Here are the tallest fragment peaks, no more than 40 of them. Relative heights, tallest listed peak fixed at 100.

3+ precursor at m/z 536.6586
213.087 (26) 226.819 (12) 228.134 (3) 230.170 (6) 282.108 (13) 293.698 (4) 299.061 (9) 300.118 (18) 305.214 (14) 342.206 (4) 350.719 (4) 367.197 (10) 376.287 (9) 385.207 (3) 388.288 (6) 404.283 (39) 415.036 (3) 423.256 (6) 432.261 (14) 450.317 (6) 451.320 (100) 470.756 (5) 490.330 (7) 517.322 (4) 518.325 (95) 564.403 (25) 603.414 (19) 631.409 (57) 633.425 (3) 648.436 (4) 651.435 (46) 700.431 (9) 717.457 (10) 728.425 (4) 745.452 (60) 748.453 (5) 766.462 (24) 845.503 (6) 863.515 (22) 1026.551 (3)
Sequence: (tmtpro)-VNLNPDSLK(tmtpro)
Probability correct: 0.99
Molecular formula: C59[13C]14H124N14[15N]4O21
Monoisotopic mass: 1606.9540 Da
Source protein: Glutamine--tRNA ligase (glnS, Q6MN89)
Position in protein: 504-512
Taxon: Bdellovibrio bacteriovorus
Order not shown by the fragments: none
Ion assignments:
213.087 (26)[PD internal] 226.819 (12)[?] 228.134 (3)[NL internal] 230.170 (6)[?] 282.108 (13)[PDS-H2O internal] 293.698 (4)[?] 299.061 (9)[?] 300.118 (18)[PDS internal] 305.214 (14)[whole tag] 342.206 (4)[?] 350.719 (4)[?] 367.197 (10)[?] 376.287 (9)[a1] 385.207 (3)[?] 388.288 (6)[?] 404.283 (39)[b1] 415.036 (3)[?] 423.256 (6)[y5-H2O(2+)] 432.261 (14)[y5(2+)] 450.317 (6)[?] 451.320 (100)[y1] 470.756 (5)[?] 490.330 (7)[a2] 517.322 (4)[?] 518.325 (95)[b2] 564.403 (25)[y2] 603.414 (19)[a3] 631.409 (57)[b3] 633.425 (3)[y3-H2O] 648.436 (4)[?] 651.435 (46)[y3] 700.431 (9)[?] 717.457 (10)[a4] 728.425 (4)[b4-NH3] 745.452 (60)[b4] 748.453 (5)[y4-H2O] 766.462 (24)[y4] 845.503 (6)[y5-H2O] 863.515 (22)[y5] 1026.551 (3)[b7-H2O]

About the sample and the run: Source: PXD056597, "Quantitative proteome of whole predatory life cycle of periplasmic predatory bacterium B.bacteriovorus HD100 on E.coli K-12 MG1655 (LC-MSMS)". Sample from Bdellovibrio bacteriovorus HD100. Recorded for this sample: strain: HD100 and K-12 MG1655; material: cell pellet; genotype: wild type; medium: Ca/HEPES buffer. The protease used was trypsin. The instrument used was Orbitrap Fusion Lumos.